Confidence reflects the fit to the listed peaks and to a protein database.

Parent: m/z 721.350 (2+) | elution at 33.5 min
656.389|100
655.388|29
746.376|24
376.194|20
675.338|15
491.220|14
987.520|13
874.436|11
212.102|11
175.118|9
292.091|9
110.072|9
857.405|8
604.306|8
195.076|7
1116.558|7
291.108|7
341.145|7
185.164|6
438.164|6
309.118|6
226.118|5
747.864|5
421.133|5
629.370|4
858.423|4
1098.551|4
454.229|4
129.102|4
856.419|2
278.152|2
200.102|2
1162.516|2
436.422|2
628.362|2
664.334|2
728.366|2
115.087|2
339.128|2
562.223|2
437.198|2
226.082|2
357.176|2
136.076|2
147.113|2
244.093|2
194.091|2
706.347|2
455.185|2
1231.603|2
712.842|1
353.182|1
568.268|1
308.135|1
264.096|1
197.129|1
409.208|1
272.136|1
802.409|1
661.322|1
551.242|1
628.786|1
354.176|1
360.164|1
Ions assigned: 175.12 y1; 376.19 y3; 491.22 y4; 604.31 y5; 675.34 y6; 746.38 y7; 874.44 y8; 987.52 y9; 1116.56 y10; 664.33 y12++; 212.10 b2; 455.19 b4; 568.27 b5; 272.14 y2-NH3; 728.37 y7-H2O; 856.42 y8-H2O; 857.41 y8-NH3; 1098.55 y10-H2O; 194.09 b2-H2O; 195.08 b2-NH3; 308.14 b3-H2O; 309.12 b3-NH3; 438.16 b4-NH3; 551.24 b5-NH3; 712.84 p-NH3++; 200.10 int(QA); 226.08 int(NE-H2O); 244.09 int(NE); 341.15 int(PNE); 357.18 int(NEL); 454.23 int(PNEL)
Matches:
  NPNELQAAIDSNR - 99%
Mods: none | Calculated mass: 1440.6957 Da | Share of listed intensity explained: 47%

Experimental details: Sample source (organism): Homo sapiens. MS2 fragmentation method: HCD.